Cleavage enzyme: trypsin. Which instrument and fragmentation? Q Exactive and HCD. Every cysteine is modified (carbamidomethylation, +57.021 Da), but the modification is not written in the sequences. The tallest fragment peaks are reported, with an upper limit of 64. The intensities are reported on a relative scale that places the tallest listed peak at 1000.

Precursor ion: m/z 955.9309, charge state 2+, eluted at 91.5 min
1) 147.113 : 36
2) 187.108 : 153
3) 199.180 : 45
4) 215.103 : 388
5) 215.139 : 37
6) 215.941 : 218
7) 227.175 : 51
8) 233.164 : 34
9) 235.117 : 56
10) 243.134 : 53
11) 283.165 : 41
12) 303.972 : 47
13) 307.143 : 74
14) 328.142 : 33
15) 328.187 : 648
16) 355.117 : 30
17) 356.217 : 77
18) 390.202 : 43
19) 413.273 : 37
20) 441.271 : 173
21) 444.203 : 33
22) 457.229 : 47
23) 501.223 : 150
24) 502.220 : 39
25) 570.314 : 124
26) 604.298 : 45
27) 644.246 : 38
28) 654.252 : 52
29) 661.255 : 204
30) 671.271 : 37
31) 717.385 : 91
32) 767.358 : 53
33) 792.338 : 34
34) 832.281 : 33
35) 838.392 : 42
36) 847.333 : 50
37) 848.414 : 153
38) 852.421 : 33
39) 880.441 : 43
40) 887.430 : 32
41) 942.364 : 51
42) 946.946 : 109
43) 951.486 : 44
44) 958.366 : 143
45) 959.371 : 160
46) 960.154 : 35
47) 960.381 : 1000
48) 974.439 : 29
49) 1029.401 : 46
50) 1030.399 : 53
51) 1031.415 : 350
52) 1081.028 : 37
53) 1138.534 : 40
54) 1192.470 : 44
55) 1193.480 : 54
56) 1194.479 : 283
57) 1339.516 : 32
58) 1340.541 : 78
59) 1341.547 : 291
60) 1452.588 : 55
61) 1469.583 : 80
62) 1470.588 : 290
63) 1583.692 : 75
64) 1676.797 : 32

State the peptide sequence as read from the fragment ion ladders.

Given a precursor m/z of 955.9309 and a charge of 2+, the neutral mass equals 1909.847 Da.

y series from the C-terminal end, starting value H2O + H+ (19.018):
y1 147.113: +128.095 = K
y2 307.143: +160.030 = C(+57.02)
y3 444.203: +137.060 = H
y4 501.223: +57.020 = G
y5 661.255: +160.032 = C(+57.02)
y6 847.333: +186.078 = W
y7 960.381: +113.048 = P(+15.99)
y8 1031.415: +71.034 = A
y9 1194.479: +163.064 = Y
y10 1341.547: +147.068 = F
y11 1470.588: +129.041 = E
What remains between the final y ion and the whole peptide (MH+)? 440.27 = a gap of unknown composition

The b ladder begins at 1.007 (a proton) and is read from the N-terminus:
b2 215.103: +214.096 = possibly D + V (order not shown)
b3 328.187: +113.084 = L/I
b4 441.271: +113.084 = L/I
b5 570.314: +129.043 = E
b6 717.385: +147.071 = F
b7 880.441: +163.056 = Y
b8 951.486: +71.045 = A

What the steps support is (214.096 Da)LLEFYAP[+15.9949]WCGHCK; they leave the rest open. I and L are not distinguished.

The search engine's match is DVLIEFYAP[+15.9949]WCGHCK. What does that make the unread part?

214.096 = DV (calculated 214.095)
Calculated mass 1909.849 Da; observed 1909.847 Da.

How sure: 0.90
Assignments: 147.11 = y1; 187.11 = a2; 199.18 = int(LI-28); 215.10 = b2; 215.14 = int(IE-28); 227.18 = int(LI); 243.13 = int(IE); 307.14 = y2; 328.19 = b3; 355.12 = int(CGH); 356.22 = int(LIE); 390.20 = int(IEF); 413.27 = a4; 441.27 = b4; 444.20 = y3; 501.22 = y4; 570.31 = b5; 661.26 = y5; 671.27 = y10(2+); 717.39 = b6; 792.34 = y12(2+); 847.33 = y6; 880.44 = b7; 951.49 = b8; 960.38 = y7; 1031.42 = y8; 1194.48 = y9; 1341.55 = y10; 1452.59 = y11-18; 1470.59 = y11; 1583.69 = y12